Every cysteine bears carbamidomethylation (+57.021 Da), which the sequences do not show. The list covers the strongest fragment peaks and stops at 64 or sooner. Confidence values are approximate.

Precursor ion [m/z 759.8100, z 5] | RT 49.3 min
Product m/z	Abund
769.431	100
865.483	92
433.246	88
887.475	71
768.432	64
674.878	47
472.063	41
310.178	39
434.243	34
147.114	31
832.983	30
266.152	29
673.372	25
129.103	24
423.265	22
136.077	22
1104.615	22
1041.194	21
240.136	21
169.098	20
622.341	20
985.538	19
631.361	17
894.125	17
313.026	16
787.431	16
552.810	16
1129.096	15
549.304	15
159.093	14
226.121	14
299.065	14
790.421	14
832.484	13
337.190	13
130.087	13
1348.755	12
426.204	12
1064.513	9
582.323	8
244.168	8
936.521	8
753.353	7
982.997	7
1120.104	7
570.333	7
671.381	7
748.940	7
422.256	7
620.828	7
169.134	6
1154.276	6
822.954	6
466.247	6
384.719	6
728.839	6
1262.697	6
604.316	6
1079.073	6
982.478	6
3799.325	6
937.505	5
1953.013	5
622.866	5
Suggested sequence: PPARPPPPPPASVSPQAEPVWTPPAPAPAAPPSTPAAPK with an M+1 precursor
Confidence: 90%
Alternative assignments: none found
PTMs: none
Intensity explained: 67%
Protein match: Reticulon-4 (RTN4, Q9NQC3)
Taxon: Homo sapiens
Observed mass: 3794.014 Da (M+1 peak)
Explained peaks:
- y1-H2O, 129.103
- y1-NH3, 130.087
- y1, 147.114
- imm W, 159.093
- int. PA, 169.098
- int. PQ, 226.121
- int. APA, 240.136
- y2, 244.168
- b3, 266.152
- int. PAPA, 337.190
- y8++, 384.719
- b4, 422.256
- int. PQAE, 426.204
- y9++, 433.246
- int. PPAPA, 434.243
- int. PPPASV, 549.304
- y12++, 552.810
- b13++, 631.361
- y7, 671.381
- b14++, 674.878
- y8, 768.432
- y17++, 769.431
- b16++, 787.431
- b17++, 822.954
- y9, 865.483
- b18++, 887.475
- y10, 936.521
- b20++, 985.538
- y12, 1104.615
- b22-H2O++, 1120.104
- b22++, 1129.096
- b14, 1348.755

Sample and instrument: organism=Homo sapiens. Fragmentation by HCD.